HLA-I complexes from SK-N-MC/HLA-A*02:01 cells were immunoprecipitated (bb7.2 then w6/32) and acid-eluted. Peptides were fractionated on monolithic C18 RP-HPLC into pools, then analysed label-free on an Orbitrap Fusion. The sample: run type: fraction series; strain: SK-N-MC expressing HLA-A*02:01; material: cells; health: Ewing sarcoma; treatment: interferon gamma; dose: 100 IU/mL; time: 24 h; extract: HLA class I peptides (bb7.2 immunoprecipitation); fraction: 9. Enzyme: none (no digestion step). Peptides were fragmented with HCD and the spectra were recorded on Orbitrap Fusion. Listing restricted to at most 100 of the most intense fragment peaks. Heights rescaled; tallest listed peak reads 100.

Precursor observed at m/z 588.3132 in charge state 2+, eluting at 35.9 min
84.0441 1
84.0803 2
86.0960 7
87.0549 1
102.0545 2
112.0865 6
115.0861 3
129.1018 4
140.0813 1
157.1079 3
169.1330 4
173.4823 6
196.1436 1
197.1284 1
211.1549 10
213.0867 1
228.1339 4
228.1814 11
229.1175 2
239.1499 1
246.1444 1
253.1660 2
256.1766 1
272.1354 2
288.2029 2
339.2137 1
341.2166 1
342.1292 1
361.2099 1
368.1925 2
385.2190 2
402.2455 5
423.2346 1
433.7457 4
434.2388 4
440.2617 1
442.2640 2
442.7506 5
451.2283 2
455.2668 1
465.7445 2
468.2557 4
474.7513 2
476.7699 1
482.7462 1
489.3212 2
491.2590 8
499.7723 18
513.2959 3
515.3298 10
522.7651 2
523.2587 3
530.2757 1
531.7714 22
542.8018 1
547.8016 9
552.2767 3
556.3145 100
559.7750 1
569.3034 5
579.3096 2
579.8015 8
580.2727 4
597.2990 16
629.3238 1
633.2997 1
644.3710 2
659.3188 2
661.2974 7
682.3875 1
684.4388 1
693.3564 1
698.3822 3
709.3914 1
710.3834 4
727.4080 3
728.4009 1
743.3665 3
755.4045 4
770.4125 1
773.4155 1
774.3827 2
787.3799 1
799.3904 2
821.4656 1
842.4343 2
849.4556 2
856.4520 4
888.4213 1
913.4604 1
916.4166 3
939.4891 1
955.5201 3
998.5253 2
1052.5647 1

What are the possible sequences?
1) RVM[+15.9949]EEIRNL - 99%

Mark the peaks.
| m/z | ion |
|---|---|
| 84.0441 | immonium E-H2O |
| 86.0960 | immonium L/I |
| 87.0549 | immonium N |
| 102.0545 | immonium E |
| 112.0865 | immonium R-NH3 |
| 228.1339 | y2-H2O |
| 228.1814 | a2 |
| 229.1175 | y2-NH3 |
| 239.1499 | b2-NH3 |
| 246.1444 | y2 |
| 256.1766 | b2 |
| 339.2137 | b3-CH4SO |
| 385.2190 | y3-NH3 |
| 402.2455 | y3 |
| 465.7445 | b7²⁺ |
| 468.2557 | b4-CH4SO |
| 515.3298 | y4 |
| 522.7651 | b8²⁺ |
| 556.3145 | p-CH4SO²⁺ |
| 579.3096 | p-H2O²⁺ |
| 579.8015 | p-NH3²⁺ |
| 597.2990 | b5-CH4SO |
| 633.2997 | a5 |
| 644.3710 | y5 |
| 661.2974 | b5 |
| 710.3834 | b6-CH4SO |
| 755.4045 | y6-H2O |
| 773.4155 | y6 |
| 774.3827 | b6 |
| 856.4520 | y7-CH4SO |
| 913.4604 | b7-NH3 |
| 955.5201 | y8-CH4SO |